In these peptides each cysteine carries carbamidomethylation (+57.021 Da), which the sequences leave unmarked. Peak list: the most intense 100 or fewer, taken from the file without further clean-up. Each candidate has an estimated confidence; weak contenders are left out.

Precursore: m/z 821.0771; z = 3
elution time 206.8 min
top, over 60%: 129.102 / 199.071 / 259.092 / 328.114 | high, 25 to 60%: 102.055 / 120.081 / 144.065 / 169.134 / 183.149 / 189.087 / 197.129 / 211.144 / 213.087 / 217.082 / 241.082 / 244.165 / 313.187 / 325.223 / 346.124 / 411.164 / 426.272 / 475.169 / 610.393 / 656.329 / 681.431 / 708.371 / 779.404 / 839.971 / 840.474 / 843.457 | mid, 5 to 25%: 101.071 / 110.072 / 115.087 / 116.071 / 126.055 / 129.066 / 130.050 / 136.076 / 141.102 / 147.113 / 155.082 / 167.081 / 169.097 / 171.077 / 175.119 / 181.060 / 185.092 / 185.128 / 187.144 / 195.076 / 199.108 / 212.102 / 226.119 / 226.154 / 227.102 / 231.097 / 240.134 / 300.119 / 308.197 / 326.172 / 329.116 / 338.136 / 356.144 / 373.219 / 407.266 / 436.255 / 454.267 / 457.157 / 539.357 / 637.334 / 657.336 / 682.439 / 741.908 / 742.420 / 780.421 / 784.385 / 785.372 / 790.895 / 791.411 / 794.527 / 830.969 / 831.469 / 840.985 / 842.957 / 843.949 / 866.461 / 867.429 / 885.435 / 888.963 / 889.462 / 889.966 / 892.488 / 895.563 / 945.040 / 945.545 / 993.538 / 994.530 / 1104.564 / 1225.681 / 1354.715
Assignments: 147.113 [y1 +K]; 244.165 [y2 +P]; 411.164 [y3 +S[Phospho]]; 637.334 [y5 +LL]; 708.371 [y6 +A]; 779.404 [y7 +A]; 892.488 [y8 +L]; 993.538 [y9 +T]; 790.895 [y14++]; 888.963 [y16++ +PV]; 217.082 [b2 +DT]; 346.124 [b3 +E]; 475.169 [b4 +E]; 785.372 [b14++]; 129.102 [y1-H2O]; 226.154 [y2-H2O]; 313.187 [y3-H3PO4]; 426.272 [y4-H3PO4]; 539.357 [y5-H3PO4]; 610.393 [y6-H3PO4]; 681.431 [y7-H3PO4]; 895.563 [y9-H3PO4]; 1104.564 [y10-NH3]; 1225.681 [y12-H3PO4]; 1354.715 [y13-H3PO4]; 741.908 [y14-H3PO4++]; 839.971 [y16-H3PO4++]; 945.040 [y18-H3PO4++]; 199.071 [b2-H2O]; 328.114 [b3-H2O]; 457.157 [b4-H2O]; 189.087 [a2]; 169.134 [PV-CO internal]; 183.149 [PL-CO internal]; 185.128 [LA internal]; 197.129 [PV internal]; 199.108 [EP-CO internal]; 211.144 [PL internal]; 213.087 [TE-H2O internal]; 227.102 [EP internal]; 231.097 [TE internal]; 241.082 [EE-H2O internal]; 259.092 [EE internal]; 308.197 [PLP internal]; 325.223 [PVK internal]; 338.136 [EEP-H2O internal]; 356.144 [EEP internal]; 407.266 [PLPV internal]; 454.267 [PVKE internal]; 656.329 [PVKESD internal]; 101.071 [immonium Q]; 102.055 [immonium E]; 329.116 [b3-H2O 13C]; 657.336 [PVKESD internal 13C]; 682.439 [y7-H3PO4 13C]; 840.474 [y16-H3PO4++ 13C]; 889.462 [y16++ 13C]; 889.966 [y16++ 13C2]; 945.545 [y18-H3PO4++ 13C]
Call: DTEEPLPVKESDQTLAALLS[Phospho]PK
Confidence: 0.99
Elemental formula: C104H174N25O41P
Calculated mass: 2460.2037 Da
Share of listed intensity explained: 74%
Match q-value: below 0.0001
Source protein: Protein SON (SON, P18583)
Taxon: Homo sapiens
Measured neutral mass: 2460.209 Da
Order taken from the database: D1-T2, P5-L6, P7-V8, K9-Q13

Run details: Species of origin: Homo sapiens. Sample details: health: multiple myeloma; strain: AMO-1; extract: phosphopeptide enrichment (Fe3+-IMAC). Protein cleavage by trypsin. Mass spectrometer: Q Exactive Plus. Fragmentation method: HCD.